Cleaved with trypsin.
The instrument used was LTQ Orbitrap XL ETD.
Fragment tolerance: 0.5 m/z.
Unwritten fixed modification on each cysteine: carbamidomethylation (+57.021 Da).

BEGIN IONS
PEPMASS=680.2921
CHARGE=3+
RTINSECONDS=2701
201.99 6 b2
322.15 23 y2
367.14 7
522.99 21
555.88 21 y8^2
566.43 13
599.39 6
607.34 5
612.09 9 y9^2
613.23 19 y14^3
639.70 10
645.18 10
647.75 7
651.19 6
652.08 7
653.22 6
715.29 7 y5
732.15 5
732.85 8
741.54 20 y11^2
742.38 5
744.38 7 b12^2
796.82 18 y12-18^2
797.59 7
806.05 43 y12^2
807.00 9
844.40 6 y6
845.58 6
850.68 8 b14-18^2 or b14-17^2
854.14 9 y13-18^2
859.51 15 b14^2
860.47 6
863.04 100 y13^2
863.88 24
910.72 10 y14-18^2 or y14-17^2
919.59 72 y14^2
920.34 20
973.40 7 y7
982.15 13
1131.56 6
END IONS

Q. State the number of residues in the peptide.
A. 16 residues long.

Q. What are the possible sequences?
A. SNLNEEEIHEEYDDFR
Reliability: 99%
Alternative assignments: -

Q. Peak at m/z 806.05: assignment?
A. The signal at m/z 806.05 corresponds to y12^2, namely the last 12 residues (EEEIHEEYDDFR), charge 2+.

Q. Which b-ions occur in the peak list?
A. b2, b12 and b14.

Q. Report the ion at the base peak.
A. m/z 863.04 is y13^2: the last 13 residues (NEEEIHEEYDDFR), charge 2+.

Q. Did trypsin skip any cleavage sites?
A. Count: 0.